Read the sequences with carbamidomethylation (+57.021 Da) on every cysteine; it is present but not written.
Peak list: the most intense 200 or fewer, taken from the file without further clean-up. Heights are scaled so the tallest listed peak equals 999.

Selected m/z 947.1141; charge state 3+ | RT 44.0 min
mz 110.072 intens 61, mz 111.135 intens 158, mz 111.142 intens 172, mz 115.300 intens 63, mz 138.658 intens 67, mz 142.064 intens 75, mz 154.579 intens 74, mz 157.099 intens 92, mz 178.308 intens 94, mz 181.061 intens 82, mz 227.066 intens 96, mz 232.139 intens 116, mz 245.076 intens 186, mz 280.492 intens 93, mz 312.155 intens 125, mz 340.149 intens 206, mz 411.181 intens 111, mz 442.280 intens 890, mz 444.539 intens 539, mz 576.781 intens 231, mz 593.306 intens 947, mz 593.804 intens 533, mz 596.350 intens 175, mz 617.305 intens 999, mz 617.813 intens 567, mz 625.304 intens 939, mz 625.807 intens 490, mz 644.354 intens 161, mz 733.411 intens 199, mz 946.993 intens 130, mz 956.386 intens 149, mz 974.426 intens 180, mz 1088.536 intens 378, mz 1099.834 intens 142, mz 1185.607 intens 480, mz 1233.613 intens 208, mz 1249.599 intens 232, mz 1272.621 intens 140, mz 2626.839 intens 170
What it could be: {"EDLAYMNHIM[Oxidation]VSVSPPEEHAMPIGR": "45%", "EDLAYM[Oxidation]NHIMVSVSPPEEHAMPIGR": "10%", "EDLAYMNHIMVSVSPPEEHAM[Oxidation]PIGR": "5%"}
The peaks do not settle the modification site.
Assigned peaks, taking the likeliest candidate: 110.072 Imm-H, 227.066 b2-H2O, 232.139 y2, 245.076 b2, 340.149 b3-H2O, 411.181 b4-H2O, 442.280 y4, 617.305 y11^2+, 644.354 y6, 956.386 b8-H2O, 1233.613 y11

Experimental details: Sample species: Homo sapiens. The proteins were cleaved with trypsin. Acquired with HCD fragmentation.